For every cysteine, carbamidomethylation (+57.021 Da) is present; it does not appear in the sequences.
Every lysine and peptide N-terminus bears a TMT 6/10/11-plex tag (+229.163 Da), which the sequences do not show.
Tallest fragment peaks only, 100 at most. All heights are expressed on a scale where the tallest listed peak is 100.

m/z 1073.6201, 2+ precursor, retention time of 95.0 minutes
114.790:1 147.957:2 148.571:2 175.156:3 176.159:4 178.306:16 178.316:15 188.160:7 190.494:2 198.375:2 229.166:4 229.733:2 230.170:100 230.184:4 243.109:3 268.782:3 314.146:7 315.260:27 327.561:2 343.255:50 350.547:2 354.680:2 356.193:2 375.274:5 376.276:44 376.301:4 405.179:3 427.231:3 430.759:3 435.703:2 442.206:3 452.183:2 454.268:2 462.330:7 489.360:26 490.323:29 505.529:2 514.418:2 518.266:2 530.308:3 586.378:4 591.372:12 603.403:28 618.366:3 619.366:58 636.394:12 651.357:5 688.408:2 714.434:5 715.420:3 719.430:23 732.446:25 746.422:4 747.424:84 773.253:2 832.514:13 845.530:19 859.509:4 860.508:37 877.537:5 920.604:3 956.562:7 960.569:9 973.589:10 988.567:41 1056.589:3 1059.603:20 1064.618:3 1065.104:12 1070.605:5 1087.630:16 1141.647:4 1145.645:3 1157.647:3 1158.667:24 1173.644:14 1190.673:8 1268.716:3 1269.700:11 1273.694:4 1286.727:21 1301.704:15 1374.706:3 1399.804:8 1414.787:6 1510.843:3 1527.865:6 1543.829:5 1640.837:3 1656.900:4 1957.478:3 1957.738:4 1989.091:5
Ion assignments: 230.170 = tag ion | 747.424 = b_4 | 619.366 = b_3 | 343.255 = b_1 | 376.276 = y_1 | 988.567 = b_6 | 860.508 = b_5 | 490.323 = b_2 | 603.403 = y_3 | 315.260 = a_1 | 489.360 = y_2 | 732.446 = y_4 | 1158.667 = y_8 | 719.430 = a_4 | 1286.727 = y_9 | 1059.603 = b_7 | 845.530 = y_5 | 1087.630 = y_7 | 1301.704 = b_9 | 1173.644 = b_8 | 832.514 = a_5 | 591.372 = a_3 | 1065.104 = parent-NH3^2 | 1269.700 = y_9-NH3 | 973.589 = y_6 | 960.569 = a_6 | 1399.804 = y_10 | 956.562 = y_6-NH3 | 462.330 = a_2 | 314.146 = internal QAN | 1414.787 = b_10 | 1527.865 = y_11 | 1543.829 = b_11 | 1070.605 = y_7-NH3 | 714.434 = y_4-H2O | 1656.900 = y_12 | 586.378 = y_3-NH3 | 1141.647 = y_8-NH3 | 1510.843 = y_11-NH3 | 442.206 = internal QANQ | 405.179 = internal FEQ | 1268.716 = y_9-H2O | 715.420 = y_4-NH3 | 1640.837 = b_12-NH3 | 1145.645 = a_8 | 243.109 = internal NQ | 427.231 = internal IQAN | 1064.618 = parent-H2O^2 | 356.193 = internal NQL
Possible identities:
1. LFEQIQANQLENLK (high)
Mods: only the fixed ones
Elemental formula: C91[13C]8H162N22[15N]2O28
Theoretical neutral mass: 2145.2199 Da
Bonds covered: 13 of 13
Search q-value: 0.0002

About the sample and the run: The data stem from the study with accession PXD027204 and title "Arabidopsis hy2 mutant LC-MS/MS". Origin (species): Arabidopsis thaliana. Experimental condition: strain: Col-4; material: seedlings; genotype: wild type; medium: half-strength Murashige and Skoog, 1% sucrose, agar; fraction: 5. Proteins were cut into peptides with trypsin. Spectra from Orbitrap Fusion Lumos, fragmentation method HCD.